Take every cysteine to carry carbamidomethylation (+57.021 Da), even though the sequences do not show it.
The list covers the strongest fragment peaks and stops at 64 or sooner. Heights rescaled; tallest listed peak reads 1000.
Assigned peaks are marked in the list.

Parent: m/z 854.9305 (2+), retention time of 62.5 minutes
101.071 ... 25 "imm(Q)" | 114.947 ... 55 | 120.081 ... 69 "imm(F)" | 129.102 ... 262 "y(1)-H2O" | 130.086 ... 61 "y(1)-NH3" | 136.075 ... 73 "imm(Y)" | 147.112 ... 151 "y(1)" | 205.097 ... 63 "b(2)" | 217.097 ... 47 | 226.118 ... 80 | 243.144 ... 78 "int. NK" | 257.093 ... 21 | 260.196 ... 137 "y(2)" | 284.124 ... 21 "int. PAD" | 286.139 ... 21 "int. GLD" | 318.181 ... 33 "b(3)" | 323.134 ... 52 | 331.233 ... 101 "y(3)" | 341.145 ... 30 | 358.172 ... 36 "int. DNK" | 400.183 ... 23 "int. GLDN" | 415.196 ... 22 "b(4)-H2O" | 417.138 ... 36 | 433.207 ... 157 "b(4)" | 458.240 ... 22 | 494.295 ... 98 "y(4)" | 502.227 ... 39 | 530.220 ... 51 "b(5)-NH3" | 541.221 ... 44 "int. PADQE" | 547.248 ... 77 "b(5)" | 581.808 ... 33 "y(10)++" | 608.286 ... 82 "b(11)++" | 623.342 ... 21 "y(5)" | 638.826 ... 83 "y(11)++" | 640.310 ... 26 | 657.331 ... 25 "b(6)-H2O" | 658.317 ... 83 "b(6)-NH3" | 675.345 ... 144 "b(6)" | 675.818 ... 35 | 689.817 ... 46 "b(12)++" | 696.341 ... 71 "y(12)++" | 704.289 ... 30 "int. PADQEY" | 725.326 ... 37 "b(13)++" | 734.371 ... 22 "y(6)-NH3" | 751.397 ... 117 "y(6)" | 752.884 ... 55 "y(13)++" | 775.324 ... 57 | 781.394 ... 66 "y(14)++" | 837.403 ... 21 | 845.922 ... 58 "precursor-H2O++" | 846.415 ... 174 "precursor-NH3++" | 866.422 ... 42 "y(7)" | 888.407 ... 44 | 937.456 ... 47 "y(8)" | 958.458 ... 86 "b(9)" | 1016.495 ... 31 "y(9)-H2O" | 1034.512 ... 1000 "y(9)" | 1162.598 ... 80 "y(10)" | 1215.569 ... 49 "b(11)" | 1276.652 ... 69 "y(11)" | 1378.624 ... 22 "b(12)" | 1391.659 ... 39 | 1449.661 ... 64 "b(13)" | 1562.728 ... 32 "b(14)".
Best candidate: FGLDNKPADQEYALK
Conf.: secure, 99%
Backbone bonds with an ion: 14 of 14
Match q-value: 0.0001
Protein's organism: Marchantia polymorpha
Residues the ladder does not order: none

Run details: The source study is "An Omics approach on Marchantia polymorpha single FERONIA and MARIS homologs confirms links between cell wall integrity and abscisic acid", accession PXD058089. Biological source: Marchantia polymorpha. Recorded for this sample: run type: fraction series; material: thallus with rhizoids; pooled conditions: Tak-1, Tak-2, Mpfer-1, Mpmri-1; extract: strong cation exchange fractionation; fraction: SCX fraction 7. Protease used: trypsin. Recorded with HCD fragmentation (instrument: Q Exactive Plus).